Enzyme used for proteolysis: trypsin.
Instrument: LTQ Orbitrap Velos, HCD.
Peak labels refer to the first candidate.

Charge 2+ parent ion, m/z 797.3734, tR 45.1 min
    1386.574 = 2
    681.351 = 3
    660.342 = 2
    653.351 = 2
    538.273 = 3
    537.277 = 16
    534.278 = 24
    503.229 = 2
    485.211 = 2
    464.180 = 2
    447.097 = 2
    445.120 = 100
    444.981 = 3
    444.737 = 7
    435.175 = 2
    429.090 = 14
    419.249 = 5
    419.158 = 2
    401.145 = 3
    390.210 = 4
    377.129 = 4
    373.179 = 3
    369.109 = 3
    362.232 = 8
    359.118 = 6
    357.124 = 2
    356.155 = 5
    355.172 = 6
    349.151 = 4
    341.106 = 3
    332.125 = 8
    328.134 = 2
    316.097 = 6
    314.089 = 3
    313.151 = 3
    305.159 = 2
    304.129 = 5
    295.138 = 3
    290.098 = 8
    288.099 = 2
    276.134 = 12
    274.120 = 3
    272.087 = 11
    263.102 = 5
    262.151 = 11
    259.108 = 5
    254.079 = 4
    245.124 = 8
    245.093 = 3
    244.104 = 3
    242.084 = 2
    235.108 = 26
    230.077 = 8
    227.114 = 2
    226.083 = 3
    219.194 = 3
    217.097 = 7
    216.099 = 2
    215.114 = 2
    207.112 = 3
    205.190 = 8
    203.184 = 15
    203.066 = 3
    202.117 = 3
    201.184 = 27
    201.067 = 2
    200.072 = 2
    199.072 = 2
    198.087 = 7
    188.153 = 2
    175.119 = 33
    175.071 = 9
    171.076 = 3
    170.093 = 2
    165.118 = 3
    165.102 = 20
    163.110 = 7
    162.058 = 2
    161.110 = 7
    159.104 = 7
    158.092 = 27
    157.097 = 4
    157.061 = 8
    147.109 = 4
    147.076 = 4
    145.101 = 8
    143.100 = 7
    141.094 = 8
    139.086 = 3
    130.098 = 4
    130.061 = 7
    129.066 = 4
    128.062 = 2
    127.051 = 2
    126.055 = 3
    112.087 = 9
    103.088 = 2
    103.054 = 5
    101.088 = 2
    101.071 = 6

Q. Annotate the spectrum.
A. 101.071 is Imm-Q, 112.087 is Imm-R-NH3, 158.092 is y1-NH3, 175.119 is y1, 245.124 is y2-NH3, 262.151 is y2, 272.087 is SSD-H2O internal, 290.098 is SSD internal, 362.232 is b1, 373.179 is y3-NH3, 377.129 is SSSD internal, 390.210 is y3, 419.249 is b2, 534.278 is b3, 537.277 is y4, 538.273 is y4 13C, 653.351 is a4, 681.351 is b4

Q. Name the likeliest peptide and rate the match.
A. [+304.2054]-GGDFSSSDFQSR
Conf.: confident